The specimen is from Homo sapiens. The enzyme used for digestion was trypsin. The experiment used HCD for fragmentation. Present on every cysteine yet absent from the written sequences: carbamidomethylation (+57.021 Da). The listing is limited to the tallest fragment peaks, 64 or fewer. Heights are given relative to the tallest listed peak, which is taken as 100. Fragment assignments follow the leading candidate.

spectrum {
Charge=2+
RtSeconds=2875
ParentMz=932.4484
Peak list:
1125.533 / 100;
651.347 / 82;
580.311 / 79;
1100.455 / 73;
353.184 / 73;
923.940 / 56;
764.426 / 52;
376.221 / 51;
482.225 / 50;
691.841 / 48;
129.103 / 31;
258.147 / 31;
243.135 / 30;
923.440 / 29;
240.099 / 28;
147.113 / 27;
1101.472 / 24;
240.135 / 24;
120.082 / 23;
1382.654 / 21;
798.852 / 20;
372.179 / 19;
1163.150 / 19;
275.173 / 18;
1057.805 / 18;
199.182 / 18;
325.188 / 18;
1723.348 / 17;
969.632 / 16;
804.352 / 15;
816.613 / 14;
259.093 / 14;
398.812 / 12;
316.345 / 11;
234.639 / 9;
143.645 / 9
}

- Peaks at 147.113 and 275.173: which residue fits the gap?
  The peaks are 128.060 apart, matching glutamine (Q) with residue mass 128.059.

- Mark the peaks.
  120.082,immonium F
129.103,y1-H2O
147.113,y1
240.099,b2
243.135,LE internal
258.147,y2-NH3
259.093,EE internal
275.173,y2
325.188,a3
353.184,b3
372.179,LEE internal
376.221,y3
482.225,b4
580.311,y5
651.347,y6
691.841,y12²⁺
764.426,y7
923.440,precursor-H2O²⁺
923.940,precursor-NH3²⁺
1100.455,b9
1125.533,y10
1382.654,y12

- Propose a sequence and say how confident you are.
  [Gln->pyro-Glu]-QQLEEKDMDIAGFTQK
Match probability: 99%

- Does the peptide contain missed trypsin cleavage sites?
  1 missed, following K6.

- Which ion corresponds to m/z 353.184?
  Peak m/z 353.184 -> b3: the first 3 residues (QQL), charge 1+.

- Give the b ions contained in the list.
  b2, b3, b4 and b9.